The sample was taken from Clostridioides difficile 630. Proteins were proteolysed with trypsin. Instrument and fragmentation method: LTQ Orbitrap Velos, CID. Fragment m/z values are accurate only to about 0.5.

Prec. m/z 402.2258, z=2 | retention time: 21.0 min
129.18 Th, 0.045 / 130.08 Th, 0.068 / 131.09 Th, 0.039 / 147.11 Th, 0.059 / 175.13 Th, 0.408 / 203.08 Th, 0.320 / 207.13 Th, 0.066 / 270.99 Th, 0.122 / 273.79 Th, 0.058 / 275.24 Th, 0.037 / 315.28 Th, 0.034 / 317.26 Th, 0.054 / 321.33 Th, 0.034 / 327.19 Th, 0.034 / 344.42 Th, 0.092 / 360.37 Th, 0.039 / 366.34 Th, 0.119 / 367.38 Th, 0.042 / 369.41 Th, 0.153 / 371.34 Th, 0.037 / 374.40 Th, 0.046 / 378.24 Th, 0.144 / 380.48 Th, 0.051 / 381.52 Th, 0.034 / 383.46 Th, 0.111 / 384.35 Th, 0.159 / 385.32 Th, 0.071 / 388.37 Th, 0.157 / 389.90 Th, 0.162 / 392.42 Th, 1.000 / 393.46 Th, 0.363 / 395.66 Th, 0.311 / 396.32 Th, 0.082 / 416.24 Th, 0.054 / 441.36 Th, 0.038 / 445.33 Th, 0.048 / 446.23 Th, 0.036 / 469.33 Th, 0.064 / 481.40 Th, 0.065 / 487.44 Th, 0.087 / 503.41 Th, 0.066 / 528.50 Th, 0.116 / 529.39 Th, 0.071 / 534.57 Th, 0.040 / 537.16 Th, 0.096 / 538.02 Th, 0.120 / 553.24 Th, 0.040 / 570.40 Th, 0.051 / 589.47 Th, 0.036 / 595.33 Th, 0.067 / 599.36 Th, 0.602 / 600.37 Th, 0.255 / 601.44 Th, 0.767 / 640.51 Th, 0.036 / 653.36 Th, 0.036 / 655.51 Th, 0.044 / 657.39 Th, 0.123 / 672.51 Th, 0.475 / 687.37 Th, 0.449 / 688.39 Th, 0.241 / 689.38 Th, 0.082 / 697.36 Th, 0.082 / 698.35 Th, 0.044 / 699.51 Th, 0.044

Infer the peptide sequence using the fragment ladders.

In neutral form, the 2+ precursor at m/z 402.2258 has a mass of 802.437 Da.

From a start of water plus a proton (19.018), the y ions read from the C-terminal end:
y1 147.11: +128.09 = K/Q
y2 275.24: +128.13 = K/Q
y3 388.37: +113.13 = L/I
y4 487.44: +99.07 = V
y5 601.44: +114.00 = N
y6 672.51: +71.07 = A
Between the last y ion and the whole peptide (MH+): 130.93 = M

b ions in order from the N-terminus, measured from a proton (1.007):
b2 203.08: +202.07 = maybe A + M, or C + V, or D + S, or T + T; order not shown
b3 317.26: +114.18 = N
b4 416.24: +98.98 = V
b5 529.39: +113.15 = L/I
b6 657.39: +128.00 = K/Q
From: last b ion; to: whole peptide (MH+ - H2O); difference: 128.04 = K/Q

We match the spectrum to MANVIQK, calculated mass 802.437 Da. The steps do not tell L from I or K from Q, so the letters chosen there are not shown by the ladders.

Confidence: near certain, 99%
Explained peaks:
y1-18 129.18
y1 147.11
a2 175.13
b2 203.08
y2 275.24
b3 317.26
y3-17 371.34
y3 388.37
b4 416.24
y4 487.44
b5 529.39
y5 601.44
y6-17 655.51
b6 657.39
y6 672.51